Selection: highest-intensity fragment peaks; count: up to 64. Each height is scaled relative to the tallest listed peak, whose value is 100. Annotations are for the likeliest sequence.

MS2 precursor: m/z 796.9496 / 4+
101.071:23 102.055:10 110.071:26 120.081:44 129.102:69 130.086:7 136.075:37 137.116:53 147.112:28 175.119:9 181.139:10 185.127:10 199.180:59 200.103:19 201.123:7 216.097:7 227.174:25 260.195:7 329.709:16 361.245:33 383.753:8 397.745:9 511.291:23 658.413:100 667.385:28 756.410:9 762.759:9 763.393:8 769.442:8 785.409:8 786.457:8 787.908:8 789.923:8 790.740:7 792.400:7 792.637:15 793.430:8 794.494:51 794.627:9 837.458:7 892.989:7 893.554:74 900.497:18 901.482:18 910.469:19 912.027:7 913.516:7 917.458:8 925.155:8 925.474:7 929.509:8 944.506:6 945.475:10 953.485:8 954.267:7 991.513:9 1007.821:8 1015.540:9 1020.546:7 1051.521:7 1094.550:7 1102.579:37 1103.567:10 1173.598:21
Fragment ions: 147.112: y1; 260.195: y2; 361.245: y3; 658.413: y6; 329.709: y6^2+; 1015.540: y9; 1102.579: y10; 1173.598: y11; 227.174: b2; 794.494: b7; 397.745: b7^2+; 893.554: b8; 129.102: y1-H2O; 130.086: y1-NH3; 769.442: y7-NH3; 199.180: a2; 201.123: int(TV); 216.097: int(NT); 667.385: int(PRNTVV); 101.071: immonium Q; 120.081: immonium F
First choice: LIPRNTVVPTKKSQIFSTASDNQPTVTIK picked at isotope +1
Confidence: fairly high
Calculated mass: 3182.7663 Da | Explained intensity: 57% | Cleavages seen: 10 of 28 | Protein match: Endoplasmic reticulum chaperone BiP (HSPA5, P11021) | Protein's organism: Homo sapiens | Neutral mass: 3183.769 Da (M+1 peak) | Order not fixed by the main ion series: P3-V7, P9-T18, D21-Q23, P24-V26

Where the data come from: In terms of species, the sample is from Homo sapiens. Experimental condition: material: cell lysate; method: SILAC, Q Exactive; silac pair: MCF-10A vs MCF-7. Proteins were proteolysed with trypsin. Tandem mass spectra were obtained by HCD.